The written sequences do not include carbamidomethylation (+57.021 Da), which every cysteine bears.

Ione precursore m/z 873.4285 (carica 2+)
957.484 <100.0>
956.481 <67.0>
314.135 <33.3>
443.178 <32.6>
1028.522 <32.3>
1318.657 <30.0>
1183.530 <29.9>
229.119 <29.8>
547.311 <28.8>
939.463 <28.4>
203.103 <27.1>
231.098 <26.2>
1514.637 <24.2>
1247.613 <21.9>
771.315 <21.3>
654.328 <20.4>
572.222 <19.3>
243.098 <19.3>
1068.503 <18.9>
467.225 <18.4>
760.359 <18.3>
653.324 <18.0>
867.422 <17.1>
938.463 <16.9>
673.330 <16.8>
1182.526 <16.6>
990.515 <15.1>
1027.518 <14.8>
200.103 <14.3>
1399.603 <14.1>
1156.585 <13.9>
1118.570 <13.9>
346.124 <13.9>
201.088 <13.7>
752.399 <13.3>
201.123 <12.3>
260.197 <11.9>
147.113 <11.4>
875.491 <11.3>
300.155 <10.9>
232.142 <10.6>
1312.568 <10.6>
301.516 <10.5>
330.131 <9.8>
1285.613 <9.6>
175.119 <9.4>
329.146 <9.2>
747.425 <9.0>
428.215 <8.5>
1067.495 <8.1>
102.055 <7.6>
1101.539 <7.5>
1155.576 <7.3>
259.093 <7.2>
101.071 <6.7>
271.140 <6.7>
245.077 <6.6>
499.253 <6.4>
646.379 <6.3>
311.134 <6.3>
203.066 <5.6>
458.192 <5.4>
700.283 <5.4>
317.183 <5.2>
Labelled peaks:
mz,ion
101.071,imm Q
102.055,imm E
147.113,y1+
201.123,a2+
229.119,b2+
260.197,y2+
271.140,int AQA
300.155,b3+
311.134,int EAQ-H2O
329.146,int EAQ
428.215,b4+
499.253,b5+
547.311,y5+
646.379,y6+
747.425,y7+
875.491,y8+
990.515,y9+
1101.539,y10-NH3+
1118.570,y10+
1182.526,b11-NH3+
1247.613,y11+
1318.657,y12+
Sequence: VEAQAEQN(deam)QTVSAEIK
Estimated confidence: fairly high
Modified residues: deamidation on N8
Chemical formula: C72H120N20O30
Share of listed intensity explained: 26%
Bonds covered: 12 of 15
Source protein: Pinin (PNN, E1C2F2)
Neutral mass: 1744.842 Da

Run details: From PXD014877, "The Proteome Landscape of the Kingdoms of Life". The sample: organism: Gallus gallus; fraction: high-pH fraction 7. Proteolysis was carried out with trypsin. The instrument in this experiment was Q Exactive; ions were fragmented by HCD.